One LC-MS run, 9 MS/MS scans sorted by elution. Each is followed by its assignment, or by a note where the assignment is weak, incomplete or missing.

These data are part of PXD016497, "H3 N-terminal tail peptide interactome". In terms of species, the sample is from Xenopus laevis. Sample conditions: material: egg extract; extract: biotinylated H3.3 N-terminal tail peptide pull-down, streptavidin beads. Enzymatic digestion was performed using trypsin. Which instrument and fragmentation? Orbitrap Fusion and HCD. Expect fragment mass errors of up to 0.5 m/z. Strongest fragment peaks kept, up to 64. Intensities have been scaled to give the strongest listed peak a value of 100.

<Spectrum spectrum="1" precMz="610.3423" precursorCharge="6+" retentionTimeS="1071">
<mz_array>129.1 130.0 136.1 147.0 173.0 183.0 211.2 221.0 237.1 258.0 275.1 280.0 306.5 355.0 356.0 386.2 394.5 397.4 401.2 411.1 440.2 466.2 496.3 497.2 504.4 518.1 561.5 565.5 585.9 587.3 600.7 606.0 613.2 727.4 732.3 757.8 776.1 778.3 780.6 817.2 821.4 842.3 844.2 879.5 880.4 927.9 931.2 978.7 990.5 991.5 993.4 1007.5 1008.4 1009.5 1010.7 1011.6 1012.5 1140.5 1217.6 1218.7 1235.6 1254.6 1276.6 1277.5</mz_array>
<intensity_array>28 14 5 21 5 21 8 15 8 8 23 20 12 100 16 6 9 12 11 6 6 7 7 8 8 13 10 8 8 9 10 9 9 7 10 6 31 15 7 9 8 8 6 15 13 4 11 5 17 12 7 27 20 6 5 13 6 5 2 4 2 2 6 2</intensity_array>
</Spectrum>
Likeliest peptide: HIPNFIVGIQTLGQRIILSDVQESFVWVRYK picked at isotope +1
Estimated probability: 0.70
Observed mass: 3656.010 Da (M+1 peak)
Labelled peaks: 129.1 = y1-H2O, 136.1 = immonium Y, 147.0 = y1, 466.2 = y3, 496.3 = b9²⁺, 565.5 = y4, 821.4 = b7, 1007.5 = b18²⁺, 1218.7 = y20²⁺

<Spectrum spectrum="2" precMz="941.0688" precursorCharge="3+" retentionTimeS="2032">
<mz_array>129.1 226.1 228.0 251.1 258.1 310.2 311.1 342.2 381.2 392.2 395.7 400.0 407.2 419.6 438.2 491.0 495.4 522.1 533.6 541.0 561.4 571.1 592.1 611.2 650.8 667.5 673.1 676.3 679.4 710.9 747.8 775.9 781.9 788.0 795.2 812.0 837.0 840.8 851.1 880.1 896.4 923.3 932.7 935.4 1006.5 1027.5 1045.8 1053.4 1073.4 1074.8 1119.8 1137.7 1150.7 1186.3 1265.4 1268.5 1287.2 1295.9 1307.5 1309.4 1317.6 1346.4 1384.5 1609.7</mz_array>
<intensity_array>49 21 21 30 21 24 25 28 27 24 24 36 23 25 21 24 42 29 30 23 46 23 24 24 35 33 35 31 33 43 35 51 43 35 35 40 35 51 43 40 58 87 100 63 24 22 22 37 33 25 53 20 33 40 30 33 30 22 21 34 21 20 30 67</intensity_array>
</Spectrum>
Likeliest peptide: QESEEEDDEESEDEPMEVAPALKGK picked at isotope +1
Estimated probability: 0.45
Observed mass: 2820.185 Da (M+1 peak)
Labelled peaks: 129.1 = y1-H2O, 258.1 = b2, 392.2 = y8²⁺, 571.1 = y11²⁺, 840.8 = b14²⁺, 1073.4 = b9-H2O, 1307.5 = b11, 1309.4 = b23²⁺, 1346.4 = y24²⁺, 1384.5 = y13

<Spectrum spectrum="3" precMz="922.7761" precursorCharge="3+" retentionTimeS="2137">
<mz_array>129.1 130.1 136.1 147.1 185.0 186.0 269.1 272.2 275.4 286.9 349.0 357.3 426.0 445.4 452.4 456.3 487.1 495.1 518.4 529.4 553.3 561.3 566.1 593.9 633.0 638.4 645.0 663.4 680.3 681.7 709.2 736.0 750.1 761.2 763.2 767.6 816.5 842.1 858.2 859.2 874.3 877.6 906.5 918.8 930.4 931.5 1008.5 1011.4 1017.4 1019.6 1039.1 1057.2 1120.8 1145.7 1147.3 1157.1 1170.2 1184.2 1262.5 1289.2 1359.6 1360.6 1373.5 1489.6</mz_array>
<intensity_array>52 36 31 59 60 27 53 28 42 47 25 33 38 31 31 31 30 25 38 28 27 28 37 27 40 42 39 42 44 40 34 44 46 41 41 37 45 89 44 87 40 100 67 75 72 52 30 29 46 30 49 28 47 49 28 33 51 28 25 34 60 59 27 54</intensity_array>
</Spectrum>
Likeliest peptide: NATVSGTTSSSDAVQPSASSPSLQSAAEK picked at isotope +1
Estimated probability: 0.90
Modifications: none
Observed mass: 2765.306 Da (M+1 peak)
Order not shown by the fragments: N1-T3, V4-S5, G6-S10, S11-Q15, S17-S19, P21-L23, Q24-E28
Labelled peaks: 129.1 = y1-H2O, 147.1 = y1, 286.9 = b3, 487.1 = y5-H2O, 633.0 = y6, 680.3 = y14²⁺, 906.5 = b10, 918.8 = b20²⁺, 930.4 = y9, 931.5 = y9 13C, 1008.5 = y21-H2O²⁺, 1017.4 = y10, 1147.3 = y24²⁺, 1262.5 = y13, 1359.6 = y14, 1360.6 = y14 13C

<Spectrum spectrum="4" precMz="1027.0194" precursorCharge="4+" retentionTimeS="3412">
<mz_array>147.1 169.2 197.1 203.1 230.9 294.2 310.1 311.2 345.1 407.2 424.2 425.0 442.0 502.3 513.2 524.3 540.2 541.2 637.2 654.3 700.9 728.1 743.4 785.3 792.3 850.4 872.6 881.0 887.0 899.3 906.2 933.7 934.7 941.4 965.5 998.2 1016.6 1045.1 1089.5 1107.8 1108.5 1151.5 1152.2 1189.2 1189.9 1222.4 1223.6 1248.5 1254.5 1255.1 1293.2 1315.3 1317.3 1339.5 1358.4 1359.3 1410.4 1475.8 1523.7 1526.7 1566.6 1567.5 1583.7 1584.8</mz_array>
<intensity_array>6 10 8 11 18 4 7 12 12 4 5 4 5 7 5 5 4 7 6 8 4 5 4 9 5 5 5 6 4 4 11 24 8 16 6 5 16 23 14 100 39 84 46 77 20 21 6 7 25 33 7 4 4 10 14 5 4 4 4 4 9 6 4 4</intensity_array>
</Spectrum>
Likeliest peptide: TENPVLMGMSSQN[Deamidated]GQLRGPLKPNAGPGGGGTQTQQINQLK
Estimated probability: 0.60
Other contenders: TENPVLMGMSSQNGQLRGPLKPN[Deamidated]AGPGGGGTQTQQINQLK [0.10]; TENPVLMGMSSQ[Deamidated]NGQLRGPLKPNAGPGGGGTQTQQINQLK [0.05]
Observed mass: 4104.048 Da
Labelled peaks, taking the likeliest candidate: 147.1 = y1, 203.1 = a2, 230.9 = b2, 345.1 = b3, 424.2 = b4-H2O, 442.0 = b4, 502.3 = y4, 513.2 = a5, 524.3 = b5-NH3, 541.2 = b5, 654.3 = b6, 743.4 = y6, 785.3 = b7, 792.3 = y16²⁺, 933.7 = y19²⁺, 1107.8 = y33³⁺, 1151.5 = y34³⁺, 1189.2 = y35³⁺, 1222.4 = y36³⁺, 1254.5 = y37³⁺, 1358.4 = y27²⁺ or b27-H2O²⁺, 1526.7 = y15, 1583.7 = y16, 1584.8 = y16 13C

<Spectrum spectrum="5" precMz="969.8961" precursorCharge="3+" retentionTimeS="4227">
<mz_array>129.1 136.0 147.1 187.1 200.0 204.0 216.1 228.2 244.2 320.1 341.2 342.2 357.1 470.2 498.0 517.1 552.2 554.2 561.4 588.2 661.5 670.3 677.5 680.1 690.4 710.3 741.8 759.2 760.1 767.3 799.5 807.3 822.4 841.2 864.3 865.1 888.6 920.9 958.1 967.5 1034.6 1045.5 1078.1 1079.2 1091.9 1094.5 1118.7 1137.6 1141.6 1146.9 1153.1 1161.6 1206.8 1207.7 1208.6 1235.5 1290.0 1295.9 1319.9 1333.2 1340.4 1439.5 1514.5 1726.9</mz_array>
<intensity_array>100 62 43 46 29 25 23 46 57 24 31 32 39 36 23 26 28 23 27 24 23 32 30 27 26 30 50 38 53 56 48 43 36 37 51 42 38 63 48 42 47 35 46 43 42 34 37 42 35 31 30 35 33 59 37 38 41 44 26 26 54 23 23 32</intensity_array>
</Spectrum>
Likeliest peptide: NLLEVQGPETVPLPNVPAASLPAKPVKK picked at isotope +1
Estimated probability: 0.90
Modifications: none
Observed mass: 2906.666 Da (M+1 peak)
Order not shown by the fragments: N1-L2, V5-V11, P12-L13, N15-V16, P17-A19, S20-L21, A23-K27
Labelled peaks: 129.1 = y1-H2O, 147.1 = y1, 200.0 = a2, 228.2 = b2, 341.2 = b3, 470.2 = b4, 552.2 = b5-NH3, 670.3 = y6, 710.3 = y14²⁺, 759.2 = y15²⁺, 767.3 = y7, 864.3 = y17²⁺, 920.9 = b27³⁺, 967.5 = y9, 1206.8 = y12, 1340.4 = y26²⁺, 1726.9 = y17

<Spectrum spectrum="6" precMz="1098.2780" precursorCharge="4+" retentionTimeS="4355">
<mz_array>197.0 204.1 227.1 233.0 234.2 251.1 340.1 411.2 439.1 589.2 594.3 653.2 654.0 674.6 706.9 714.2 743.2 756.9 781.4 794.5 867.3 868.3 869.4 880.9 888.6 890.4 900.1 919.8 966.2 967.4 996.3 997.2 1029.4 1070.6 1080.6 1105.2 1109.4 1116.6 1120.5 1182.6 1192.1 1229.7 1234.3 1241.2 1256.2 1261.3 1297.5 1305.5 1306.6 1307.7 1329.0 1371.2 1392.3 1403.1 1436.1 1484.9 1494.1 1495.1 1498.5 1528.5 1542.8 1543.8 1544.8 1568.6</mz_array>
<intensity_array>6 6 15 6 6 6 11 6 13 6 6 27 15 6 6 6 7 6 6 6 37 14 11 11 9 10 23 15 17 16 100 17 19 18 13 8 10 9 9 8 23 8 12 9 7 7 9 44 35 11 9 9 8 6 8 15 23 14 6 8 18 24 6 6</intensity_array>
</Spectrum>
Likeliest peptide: LAEQFPRQVLDSKASKPEDIEEEDDDVPELVGNFDEASK picked at isotope +1
Estimated probability: 0.80
Other contenders: LAEQFPRQVLDSKASKPEDIEEEDDDVPELVGN[Deamidated]FDEASK [0.05]
Observed mass: 4389.083 Da (M+1 peak)
Labelled peaks, taking the likeliest candidate: 234.2 = y2, 589.2 = b5, 653.2 = y12²⁺, 714.2 = b19³⁺, 756.9 = b13²⁺, 867.3 = y8, 868.3 = y8 13C, 880.9 = b23³⁺, 900.1 = b16²⁺, 966.2 = y9, 996.3 = b26³⁺ or y27-H2O³⁺, 1070.6 = b19²⁺, 1116.6 = y20-H2O²⁺, 1182.6 = b10, 1192.1 = b21²⁺, 1256.2 = b22²⁺, 1297.5 = b11, 1305.5 = y12, 1306.6 = y12 13C, 1436.1 = b25²⁺, 1542.8 = b27²⁺

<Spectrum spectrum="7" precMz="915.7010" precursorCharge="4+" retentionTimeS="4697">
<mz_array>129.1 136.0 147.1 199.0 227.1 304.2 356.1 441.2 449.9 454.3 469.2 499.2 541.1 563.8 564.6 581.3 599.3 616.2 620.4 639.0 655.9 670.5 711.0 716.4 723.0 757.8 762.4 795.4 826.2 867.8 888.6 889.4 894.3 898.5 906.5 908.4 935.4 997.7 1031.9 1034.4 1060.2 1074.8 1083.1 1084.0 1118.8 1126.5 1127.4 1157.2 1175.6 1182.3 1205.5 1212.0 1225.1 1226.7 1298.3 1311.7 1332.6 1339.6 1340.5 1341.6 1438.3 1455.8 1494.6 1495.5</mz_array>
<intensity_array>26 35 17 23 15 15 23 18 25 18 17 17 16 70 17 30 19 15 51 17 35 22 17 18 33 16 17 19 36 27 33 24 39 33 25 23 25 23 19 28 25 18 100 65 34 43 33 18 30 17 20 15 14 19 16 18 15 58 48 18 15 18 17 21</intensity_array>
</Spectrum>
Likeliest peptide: RGTATEPQGVEIALAPEELELDPSAMTQKYEER picked at isotope +1
Estimated probability: 0.65
Other contenders: RGTATEPQGVEIALAPEELELDPSAMTQ[Deamidated]KYEER [0.10]
Observed mass: 3658.775 Da (M+1 peak)
Labelled peaks, taking the likeliest candidate: 129.1 = a1, 136.0 = immonium Y, 304.2 = y2, 449.9 = b9²⁺, 469.2 = b5-H2O, 499.2 = b10²⁺, 563.8 = b11²⁺, 599.3 = b6-NH3, 616.2 = b6, 620.4 = b12²⁺, 655.9 = b13²⁺, 670.5 = y11²⁺, 898.5 = b9, 935.4 = y7-H2O, 997.7 = b10, 1034.4 = y17²⁺, 1083.1 = y18²⁺, 1118.8 = y19²⁺, 1126.5 = b11, 1127.4 = b11 13C, 1339.6 = y11, 1340.5 = y11 13C, 1494.6 = b15

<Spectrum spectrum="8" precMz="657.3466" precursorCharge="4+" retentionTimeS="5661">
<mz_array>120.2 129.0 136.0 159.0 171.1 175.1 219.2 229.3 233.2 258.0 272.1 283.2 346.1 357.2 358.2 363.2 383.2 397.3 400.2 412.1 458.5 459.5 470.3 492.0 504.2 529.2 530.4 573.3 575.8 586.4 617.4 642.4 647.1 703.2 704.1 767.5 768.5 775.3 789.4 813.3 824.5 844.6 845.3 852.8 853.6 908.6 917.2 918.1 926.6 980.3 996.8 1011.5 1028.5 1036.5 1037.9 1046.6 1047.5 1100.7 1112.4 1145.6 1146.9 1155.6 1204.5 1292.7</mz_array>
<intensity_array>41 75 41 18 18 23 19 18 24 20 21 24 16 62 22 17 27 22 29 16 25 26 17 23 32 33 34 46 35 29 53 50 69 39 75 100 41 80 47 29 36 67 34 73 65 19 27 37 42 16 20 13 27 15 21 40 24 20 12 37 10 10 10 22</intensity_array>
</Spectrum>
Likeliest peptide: AYS[Dehydrated]EALSAFGNGALFVEKFIEKPR
Estimated probability: 0.35
Other contenders: AYSEALS[Dehydrated]AFGNGALFVEKFIEKPR [0.30]; AYSE[Dehydrated]ALSAFGNGALFVEKFIEKPR [0.20]
Observed mass: 2625.357 Da
Labelled peaks, taking the likeliest candidate: 120.2 = immonium F, 136.0 = immonium Y, 175.1 = y1, 272.1 = y2, 383.2 = y3-NH3, 400.2 = y3, 459.5 = y7²⁺, 504.2 = b5, 529.2 = y4, 573.3 = y9²⁺, 575.8 = b12²⁺, 617.4 = b6, 642.4 = y5, 647.1 = y10²⁺, 767.5 = y13²⁺, 775.3 = b8, 789.4 = y6, 824.5 = y14²⁺, 852.8 = y15²⁺ or y23³⁺, 926.6 = y16²⁺, 1028.5 = y8-H2O, 1046.6 = y8, 1047.5 = y8 13C, 1145.6 = y9, 1292.7 = y10

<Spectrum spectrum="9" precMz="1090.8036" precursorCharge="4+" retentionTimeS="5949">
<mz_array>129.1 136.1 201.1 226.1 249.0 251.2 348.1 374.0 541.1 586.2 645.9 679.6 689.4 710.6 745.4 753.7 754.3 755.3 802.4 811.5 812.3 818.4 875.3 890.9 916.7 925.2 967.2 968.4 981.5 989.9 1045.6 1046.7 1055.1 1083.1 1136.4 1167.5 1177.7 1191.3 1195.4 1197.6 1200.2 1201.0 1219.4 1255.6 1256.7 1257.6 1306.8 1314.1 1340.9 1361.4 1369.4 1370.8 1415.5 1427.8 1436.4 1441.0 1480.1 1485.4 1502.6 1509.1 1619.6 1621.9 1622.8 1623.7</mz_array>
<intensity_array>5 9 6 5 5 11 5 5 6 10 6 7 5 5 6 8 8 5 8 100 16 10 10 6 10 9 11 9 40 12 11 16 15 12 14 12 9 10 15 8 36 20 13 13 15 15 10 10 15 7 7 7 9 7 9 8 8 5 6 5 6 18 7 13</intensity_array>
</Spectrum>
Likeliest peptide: LHEDFIWLHDSLIETEEYAGLIIPPAPAKPDFDGPREK picked at isotope +1
Estimated probability: 0.35
Observed mass: 4359.185 Da (M+1 peak)
Labelled peaks: 129.1 = y1-H2O, 136.1 = immonium Y, 251.2 = b2, 586.2 = y5, 811.5 = y15²⁺, 875.3 = b14²⁺, 981.5 = y18²⁺, 989.9 = b16²⁺ or y27³⁺, 1136.4 = b18²⁺, 1191.3 = y22²⁺ or b20-H2O²⁺, 1200.2 = b20²⁺, 1255.6 = y23²⁺, 1256.7 = b21²⁺, 1370.8 = y25²⁺, 1427.8 = y13, 1502.6 = b26²⁺, 1621.9 = y15, 1622.8 = y15 13C